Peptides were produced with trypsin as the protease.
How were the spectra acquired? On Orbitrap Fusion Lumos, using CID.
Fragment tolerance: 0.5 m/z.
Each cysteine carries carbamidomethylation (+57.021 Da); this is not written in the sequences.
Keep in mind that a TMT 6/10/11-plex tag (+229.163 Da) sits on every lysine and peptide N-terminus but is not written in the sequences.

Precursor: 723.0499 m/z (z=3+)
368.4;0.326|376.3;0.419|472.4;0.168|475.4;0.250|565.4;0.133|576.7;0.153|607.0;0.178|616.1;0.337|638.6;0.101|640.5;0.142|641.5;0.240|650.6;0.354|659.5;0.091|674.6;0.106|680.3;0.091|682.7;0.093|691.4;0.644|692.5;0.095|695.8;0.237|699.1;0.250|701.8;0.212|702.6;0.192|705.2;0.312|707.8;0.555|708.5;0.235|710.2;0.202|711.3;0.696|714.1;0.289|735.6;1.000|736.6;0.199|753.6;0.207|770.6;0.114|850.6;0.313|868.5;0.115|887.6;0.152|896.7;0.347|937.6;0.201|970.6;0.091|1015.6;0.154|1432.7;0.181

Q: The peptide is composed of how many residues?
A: It has 16 residues.

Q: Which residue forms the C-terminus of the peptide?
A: K, that is, lysine.

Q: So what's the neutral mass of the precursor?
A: In daltons, 2166.128, from (m/z − 1.00728) × 3.

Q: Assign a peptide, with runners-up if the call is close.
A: {"ELPALDM(+15.99)GGTSDPYVK": "almost certain, 99%"}

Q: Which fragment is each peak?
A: 368.4 (y4(2+)); 376.3 (y1); 472.4 (b2); 475.4 (y2); 565.4 (b9(2+)); 607.0 (b10-H2O(2+)); 616.1 (b10(2+)); 638.6 (y3); 640.5 (b4); 641.5 (y10-H2O(2+)); 650.6 (y10(2+)); 659.5 (b11(2+)); 699.1 (y11-H2O(2+)); 707.8 (y11(2+)); 735.6 (y4); 736.6 (y4 iso1); 753.6 (b5); 850.6 (y5); 868.5 (b6); 887.6 (b15-H2O(2+)); 896.7 (b15(2+)); 937.6 (y6); 1015.6 (b7); 1432.7 (b12)

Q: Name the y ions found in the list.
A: y1, y2, y3, y4, y5, y6, y10 and y11.

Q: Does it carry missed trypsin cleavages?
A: None present.